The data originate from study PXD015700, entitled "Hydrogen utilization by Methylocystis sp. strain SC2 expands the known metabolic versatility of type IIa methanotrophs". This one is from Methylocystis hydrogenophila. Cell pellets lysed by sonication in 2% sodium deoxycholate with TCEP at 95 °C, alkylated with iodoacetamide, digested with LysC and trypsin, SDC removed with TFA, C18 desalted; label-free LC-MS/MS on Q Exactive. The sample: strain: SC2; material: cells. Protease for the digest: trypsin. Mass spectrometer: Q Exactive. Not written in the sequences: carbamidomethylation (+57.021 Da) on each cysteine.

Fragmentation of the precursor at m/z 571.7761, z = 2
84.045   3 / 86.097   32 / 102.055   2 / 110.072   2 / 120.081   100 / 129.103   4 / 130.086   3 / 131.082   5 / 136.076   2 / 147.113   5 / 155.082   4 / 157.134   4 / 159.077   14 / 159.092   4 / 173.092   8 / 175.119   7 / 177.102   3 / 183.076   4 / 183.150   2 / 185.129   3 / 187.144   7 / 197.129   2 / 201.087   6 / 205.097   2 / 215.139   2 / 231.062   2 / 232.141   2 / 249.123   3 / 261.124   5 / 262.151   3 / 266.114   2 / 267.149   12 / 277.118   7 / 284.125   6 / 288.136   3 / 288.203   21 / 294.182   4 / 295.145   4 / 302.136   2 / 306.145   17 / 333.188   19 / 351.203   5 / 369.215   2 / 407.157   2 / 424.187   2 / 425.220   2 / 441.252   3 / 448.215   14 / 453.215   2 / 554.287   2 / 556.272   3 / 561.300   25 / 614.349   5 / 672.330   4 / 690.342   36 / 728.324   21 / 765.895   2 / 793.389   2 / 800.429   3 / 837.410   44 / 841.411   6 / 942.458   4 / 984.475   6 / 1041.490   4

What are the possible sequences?
TGFFEIDTGR
Confidence in the match: high
Competing matches: none

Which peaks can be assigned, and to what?
84.045  imm E-H2O
86.097  imm L/I
102.055  imm E
120.081  imm F
131.082  a2
159.077  b2
175.119  y1
177.102  internal-GF-CO
205.097  internal-GF
232.141  y2
249.123  internal-FE-CO
267.149  internal-FF-CO
277.118  internal-FE
288.136  b3-H2O
295.145  internal-FF
306.145  b3
333.188  y3
424.187  internal-FFE
425.220  a4
448.215  y4
453.215  b4
561.300  y5
672.330  y6-H2O
690.342  y6
837.410  y7
984.475  y8
Probable second peptide in the scan: EATLGDDFFK (2+, m/z 571.77): y1 147.113, b2 201.087, y2 294.182, b3 302.136, y3 441.252, y6 728.324, y7 841.411, y8 942.458